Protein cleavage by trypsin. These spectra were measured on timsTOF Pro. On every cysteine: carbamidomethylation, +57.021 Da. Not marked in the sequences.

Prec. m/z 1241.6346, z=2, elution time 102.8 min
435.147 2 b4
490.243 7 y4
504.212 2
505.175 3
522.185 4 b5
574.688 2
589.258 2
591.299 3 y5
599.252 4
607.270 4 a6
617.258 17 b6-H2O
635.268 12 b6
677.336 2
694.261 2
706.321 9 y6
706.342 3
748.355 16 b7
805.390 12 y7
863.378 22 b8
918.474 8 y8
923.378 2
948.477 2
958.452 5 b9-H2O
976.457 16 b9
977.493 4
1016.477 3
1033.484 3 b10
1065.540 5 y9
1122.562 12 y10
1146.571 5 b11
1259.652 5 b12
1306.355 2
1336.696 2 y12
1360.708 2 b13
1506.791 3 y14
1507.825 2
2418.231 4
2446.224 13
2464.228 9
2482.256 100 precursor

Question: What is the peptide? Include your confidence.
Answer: {"DATM[Oxidation]SILDIGLLTGFIVDTDDLK": "99%"}

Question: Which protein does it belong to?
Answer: Alpha-macroglobulin receptor-binding domain-containing protein (A0A8C7W8R8, Oncorhynchus mykiss), residues 354 to 376 (other genes whose proteins hold it: 7).

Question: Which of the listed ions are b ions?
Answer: b4, b5, b6, b7, b8, b9, b10, b11, b12 and b13.

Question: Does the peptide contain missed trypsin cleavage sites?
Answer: Count: 0.

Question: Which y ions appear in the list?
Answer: y4, y5, y6, y7, y8, y9, y10, y12 and y14.